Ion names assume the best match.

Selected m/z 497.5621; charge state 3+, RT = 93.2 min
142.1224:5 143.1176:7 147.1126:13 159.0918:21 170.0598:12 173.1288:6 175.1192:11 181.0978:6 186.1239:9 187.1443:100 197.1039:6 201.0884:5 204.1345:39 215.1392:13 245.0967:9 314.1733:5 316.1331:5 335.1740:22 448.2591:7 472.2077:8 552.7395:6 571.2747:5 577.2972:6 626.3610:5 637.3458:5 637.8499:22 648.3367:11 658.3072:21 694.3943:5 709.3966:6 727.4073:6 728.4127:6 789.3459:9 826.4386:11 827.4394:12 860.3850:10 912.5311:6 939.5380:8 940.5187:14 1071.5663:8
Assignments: y(1) +R (175.1192) | y(3) +C(cam)H (472.2077) | y(4) +V (571.2747) | y(5) +S (658.3072) | y(6) +M (789.3459) | y(7) +A (860.3850) | y(9)^2 +PM(ox) (552.7395) | Imm-W (159.0918)
Candidate: WSLPM(ox)AMSVC(cam)HR (prob. 99%)
Elemental formula: C63H99N19O17S3
Monoisotopic mass: 1489.6628 Da
Cleavages seen: 7 of 11
Source protein: Succinate dehydrogenase cytochrome b560 subunit, mitochondrial (Sdhc, F7FI92)
Measured neutral mass: 1489.664 Da
Residues the ladder does not order: W1-L3, P4-M5, C10-H11
Looks chimeric with: TLGRPTTLAEIMGK/3 at m/z 496.61, with y(1) (147.1126) | y(2) (204.1345) | b(2) (215.1392) | y(3) (335.1740) | y(4) (448.2591) | y(5) (577.2972) | b(6) (626.3610) | y(6) (648.3367) | b(7) (727.4073)

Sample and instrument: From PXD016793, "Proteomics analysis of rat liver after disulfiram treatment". The sample was sourced from Rattus norvegicus. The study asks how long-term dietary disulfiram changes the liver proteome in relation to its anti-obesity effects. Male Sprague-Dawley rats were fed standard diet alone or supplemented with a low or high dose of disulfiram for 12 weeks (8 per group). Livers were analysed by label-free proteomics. Sample details: strain: Sprague-Dawley; material: liver; treatment: disulfiram; dose: 100 mg/kg body weight; medium: standard diet; time: 12 weeks. Enzyme used for proteolysis: trypsin. Instrument and fragmentation method: Q Exactive, HCD.